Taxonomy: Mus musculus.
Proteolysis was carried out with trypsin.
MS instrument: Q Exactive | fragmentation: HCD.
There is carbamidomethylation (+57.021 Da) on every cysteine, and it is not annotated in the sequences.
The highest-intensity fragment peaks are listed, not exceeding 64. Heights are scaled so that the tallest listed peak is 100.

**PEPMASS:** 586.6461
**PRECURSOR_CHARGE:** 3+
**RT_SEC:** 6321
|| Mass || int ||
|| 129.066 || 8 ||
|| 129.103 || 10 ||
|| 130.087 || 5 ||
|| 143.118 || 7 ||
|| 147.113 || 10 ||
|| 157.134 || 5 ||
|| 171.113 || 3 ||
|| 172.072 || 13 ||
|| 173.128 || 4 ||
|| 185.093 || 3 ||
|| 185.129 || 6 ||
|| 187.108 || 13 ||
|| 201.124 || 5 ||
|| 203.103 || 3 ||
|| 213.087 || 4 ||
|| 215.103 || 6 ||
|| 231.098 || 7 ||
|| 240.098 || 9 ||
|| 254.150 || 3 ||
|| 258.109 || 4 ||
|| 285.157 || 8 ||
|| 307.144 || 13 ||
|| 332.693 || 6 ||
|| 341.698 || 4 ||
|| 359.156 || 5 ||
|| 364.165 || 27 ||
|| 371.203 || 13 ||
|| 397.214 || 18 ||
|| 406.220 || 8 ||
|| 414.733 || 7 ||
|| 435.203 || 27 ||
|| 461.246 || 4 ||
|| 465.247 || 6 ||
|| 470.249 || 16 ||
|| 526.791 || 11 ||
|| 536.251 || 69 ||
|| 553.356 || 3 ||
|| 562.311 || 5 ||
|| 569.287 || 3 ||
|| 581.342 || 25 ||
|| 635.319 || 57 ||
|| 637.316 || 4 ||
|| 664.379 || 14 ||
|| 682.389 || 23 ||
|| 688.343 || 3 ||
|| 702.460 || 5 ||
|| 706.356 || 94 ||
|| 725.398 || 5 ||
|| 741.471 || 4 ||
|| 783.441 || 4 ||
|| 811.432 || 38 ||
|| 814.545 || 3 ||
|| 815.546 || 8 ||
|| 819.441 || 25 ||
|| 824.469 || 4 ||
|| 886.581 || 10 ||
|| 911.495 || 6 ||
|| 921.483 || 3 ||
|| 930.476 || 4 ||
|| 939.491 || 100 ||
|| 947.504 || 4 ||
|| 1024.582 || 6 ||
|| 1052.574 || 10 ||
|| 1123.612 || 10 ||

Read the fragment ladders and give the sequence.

The precursor at m/z 586.6461 with charge 3+ has a neutral mass of 1756.916 Da.

y ladder as read from the C-terminus, with water plus a proton (19.018) as the base:
y1 147.113: +128.095 = K
y2 307.144: +160.031 = C(+57.02)
y3 364.165: +57.021 = G
y4 435.203: +71.038 = A
y5 536.251: +101.048 = T
y6 635.319: +99.068 = V
y7 706.356: +71.037 = A
y8 819.441: +113.085 = L/I
y9 947.504: +128.063 = Q
Intact peptide (MH+) less the final y ion: 810.42 = a gap of unknown composition

b ladder, read from the N-terminal end, beginning with a proton (1.007):
b2 215.103: +214.096 = a gap that could be D + V
b3 371.203: +156.100 = R
b5 581.342: +210.139 = a gap that could be L/I + P
b6 682.389: +101.047 = T
b7 811.432: +129.043 = E
b8 939.491: +128.059 = Q
b9 1052.574: +113.083 = L/I
b10 1123.612: +71.038 = A

That gives <gap 214.096>R<gap 210.139>TEQLAVTAGCK; these steps do not settle the rest. L is written for L/I.

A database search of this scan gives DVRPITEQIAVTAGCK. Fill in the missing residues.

- DV: calculated 214.095, observed 214.096
- PI: calculated 210.137, observed 210.139
The peptide's calculated mass is 1756.914 Da.

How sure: 99%
What each peak is:
939.491: b8
706.356: y7
536.251: y5
635.319: y6
811.432: b7
435.203: y4
364.165: y3
819.441: y8
581.342: b5
682.389: b6
397.214: b7-H2O^2
470.249: b8^2
664.379: b6-H2O
187.108: a2
371.203: b3
307.144: y2
526.791: b9^2
1052.574: b9
129.103: y1-H2O
1123.612: b10
147.113: y1
240.098: int(EQ-H2O)
129.066: int(AG)
406.220: b7^2
143.118: int(AV-CO)
231.098: int(TE)
911.495: a8
1024.582: a9
465.247: y9-H2O^2
185.129: int(IA)
215.103: b2
332.693: b6-H2O^2
359.156: int(TEQ)
130.087: y1-NH3
201.124: int(VT)
562.311: b10^2
157.134: int(IA-CO)
258.109: int(EQ)
930.476: y9-NH3
947.504: y9
783.441: a7
173.128: int(VT-CO)
461.246: b8-H2O^2
341.698: b6^2
213.087: int(TE-H2O)
171.113: int(AV)
203.103: int(TE-CO)
921.483: b8-H2O
688.343: y7-H2O